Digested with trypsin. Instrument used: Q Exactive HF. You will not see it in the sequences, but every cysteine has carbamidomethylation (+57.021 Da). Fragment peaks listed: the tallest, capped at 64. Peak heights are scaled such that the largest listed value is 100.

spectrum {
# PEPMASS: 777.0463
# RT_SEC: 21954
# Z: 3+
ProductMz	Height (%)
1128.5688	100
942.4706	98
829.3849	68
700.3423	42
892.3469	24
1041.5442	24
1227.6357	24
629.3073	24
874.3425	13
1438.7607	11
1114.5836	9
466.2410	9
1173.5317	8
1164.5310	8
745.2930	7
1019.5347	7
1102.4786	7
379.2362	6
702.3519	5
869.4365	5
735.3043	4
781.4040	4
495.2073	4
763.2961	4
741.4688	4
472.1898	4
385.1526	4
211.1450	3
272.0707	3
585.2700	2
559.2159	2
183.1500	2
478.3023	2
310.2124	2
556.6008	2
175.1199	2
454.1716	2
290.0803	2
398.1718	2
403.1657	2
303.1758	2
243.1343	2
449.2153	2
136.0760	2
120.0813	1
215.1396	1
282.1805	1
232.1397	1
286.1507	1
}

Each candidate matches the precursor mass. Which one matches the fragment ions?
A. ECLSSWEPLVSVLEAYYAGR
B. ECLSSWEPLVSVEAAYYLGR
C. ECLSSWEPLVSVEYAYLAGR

ECLSSWEPLVSVLEAYYAGR, labeled A. Matched ions (b and y): 16 for A, 11 for B and 12 for C.

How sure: almost certain, 99%
Peak labels: Imm-Y (136.08), y1+ (175.12), internal-PL-CO (183.15), internal-PL (211.15), internal-LE-CO (215.14), y2+ (232.14), internal-LE (243.13), b2-H2O+ (272.07), y3-NH3+ (286.15), b2+ (290.08), y3+ (303.18), internal-PLV (310.21), b3-H2O+ (385.15), internal-AYY (398.17), b3+ (403.17), y4-NH3+ (449.22), y4+ (466.24), b4-H2O+ (472.19), b5-H2O+ (559.22), y5+ (629.31), y6+ (700.34), b6-H2O+ (745.29), b6+ (763.30), y7+ (829.38), b7-H2O+ (874.34), b7+ (892.35), y8+ (942.47), y9+ (1041.54), b9+ (1102.48), y10+ (1128.57), y11+ (1227.64)